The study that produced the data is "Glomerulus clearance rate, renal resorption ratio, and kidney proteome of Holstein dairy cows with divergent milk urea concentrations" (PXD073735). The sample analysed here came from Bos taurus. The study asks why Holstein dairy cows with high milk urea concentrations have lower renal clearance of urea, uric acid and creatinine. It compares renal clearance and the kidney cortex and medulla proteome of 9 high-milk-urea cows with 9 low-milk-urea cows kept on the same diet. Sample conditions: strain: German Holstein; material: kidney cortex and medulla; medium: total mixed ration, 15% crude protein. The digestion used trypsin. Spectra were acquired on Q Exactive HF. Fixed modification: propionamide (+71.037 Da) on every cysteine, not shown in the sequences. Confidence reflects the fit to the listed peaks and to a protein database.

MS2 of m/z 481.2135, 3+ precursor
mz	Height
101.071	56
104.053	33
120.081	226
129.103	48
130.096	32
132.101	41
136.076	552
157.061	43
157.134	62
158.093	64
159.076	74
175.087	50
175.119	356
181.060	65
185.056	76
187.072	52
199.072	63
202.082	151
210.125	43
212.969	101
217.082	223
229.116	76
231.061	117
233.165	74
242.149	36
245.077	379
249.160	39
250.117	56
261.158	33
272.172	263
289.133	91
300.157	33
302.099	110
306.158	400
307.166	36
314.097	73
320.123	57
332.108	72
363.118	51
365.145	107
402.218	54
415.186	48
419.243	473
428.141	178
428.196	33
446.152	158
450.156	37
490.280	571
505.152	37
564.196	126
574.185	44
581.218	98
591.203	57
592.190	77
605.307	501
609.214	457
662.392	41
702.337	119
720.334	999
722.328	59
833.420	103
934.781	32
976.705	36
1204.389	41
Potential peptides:
#1 DESNYLDDALMR (99%)
Chemical formula: C59H92N16O24S; Theoretical neutral mass: 1440.6191 Da; Mass error: -0.3 ppm; Explained intensity: 76%; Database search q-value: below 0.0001; Taxon: Bos taurus; Stretches of unproven order: D1-E2
Peak labels: 104.05 -> imm. M; 136.08 -> imm. Y; 158.09 -> y1-NH3; 159.08 -> int DA-CO; 175.12 -> y1; 187.07 -> int DA; 202.08 -> int SN; 210.13 -> y3 2+; 217.08 -> a2; 229.12 -> int LD; 231.06 -> int DD; 245.08 -> b2; 289.13 -> y2-NH3; 300.16 -> int DAL; 302.10 -> int DDA; 306.16 -> y2; 314.10 -> b3-H2O; 332.11 -> b3; 365.15 -> int SNY; 402.22 -> y3-NH3; 419.24 -> y3; 428.14 -> b4-H2O; 446.15 -> b4; 490.28 -> y4; 581.22 -> a5; 591.20 -> b5-H2O; 592.19 -> b5-NH3; 605.31 -> y5; 609.21 -> b5; 720.33 -> y6; 833.42 -> y7